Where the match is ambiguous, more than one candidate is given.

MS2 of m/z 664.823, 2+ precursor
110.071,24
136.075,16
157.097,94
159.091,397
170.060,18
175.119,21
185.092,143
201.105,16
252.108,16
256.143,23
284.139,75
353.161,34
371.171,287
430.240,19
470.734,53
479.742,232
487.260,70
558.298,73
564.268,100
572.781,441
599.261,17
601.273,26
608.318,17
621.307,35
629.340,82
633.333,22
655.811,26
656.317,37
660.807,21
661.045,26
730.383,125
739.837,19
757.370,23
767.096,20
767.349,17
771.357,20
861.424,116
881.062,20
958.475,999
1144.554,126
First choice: SPWPMTAAGPASR
P(correct): 0.99
Lower-ranked matches: none
Elemental formula: C58H89N17O17S
Matched intensity: 90%
Bonds covered: 10 of 12
Fragment annotation: {"y1": 175.12, "y4": 430.24, "y5": 487.26, "y6": 558.30, "y7": 629.34, "y8": 730.38, "y9": 861.42, "y10": 958.48, "y10(2+)": 479.74, "y11": 1144.55, "y11(2+)": 572.78, "y12(2+)": 621.31, "b2": 185.09, "b3": 371.17, "b5": 599.26, "y10-H2O(2+)": 470.73, "y11-NH3(2+)": 564.27, "b3-H2O": 353.16, "a2": 157.10, "int(PW-CO)": 256.14, "int(PW)": 284.14, "Imm-W": 159.09}

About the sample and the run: Sample details: run type: standard. MS2 fragmentation method: HCD. The peptides are synthetic standards.